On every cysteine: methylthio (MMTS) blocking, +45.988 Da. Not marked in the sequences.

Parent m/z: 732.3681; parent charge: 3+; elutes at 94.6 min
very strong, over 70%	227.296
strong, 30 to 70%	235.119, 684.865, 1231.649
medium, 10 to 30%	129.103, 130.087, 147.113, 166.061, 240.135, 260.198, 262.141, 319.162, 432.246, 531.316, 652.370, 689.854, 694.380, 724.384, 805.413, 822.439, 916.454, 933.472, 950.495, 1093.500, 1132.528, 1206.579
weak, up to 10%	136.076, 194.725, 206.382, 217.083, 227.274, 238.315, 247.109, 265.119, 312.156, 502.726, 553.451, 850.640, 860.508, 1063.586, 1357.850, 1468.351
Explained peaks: y1+ (147.113), y2+ (262.141), y3+ (319.162), y4+ (432.246), y5+ (531.316), y6+ (694.380), y7+ (822.439), y8+ (950.495), y9+ (1063.586), b8+ (916.454), b10+ (1132.528), y1-H2O+ (129.103), y1-NH3+ (130.087), y7-NH3+ (805.413), y8-NH3+ (933.472), b2-H2O+ (240.135), b6-H2O+ (652.370), immonium Y (136.076)
Ranking:
* EKIEGLMDSELQQYVIGDK (0.99)
Elemental formula: C95H155N23O34S | Monoisotopic mass: 2194.0828 Da | Precursor error: -0.1 ppm | Matched intensity: 40% | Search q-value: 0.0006 | Neutral mass: 2194.082 Da

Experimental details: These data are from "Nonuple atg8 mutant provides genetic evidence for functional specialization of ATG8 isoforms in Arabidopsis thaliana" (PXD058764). Taxon: Arabidopsis thaliana. Conditions of this sample: strain: Col-0; material: seedlings, 7-day-old; extract: streptavidin pull-down of biotinylated proteins, on-bead trypsin digest. Proteolysis was carried out with trypsin. Run on Orbitrap Exploris 480, fragmented with HCD.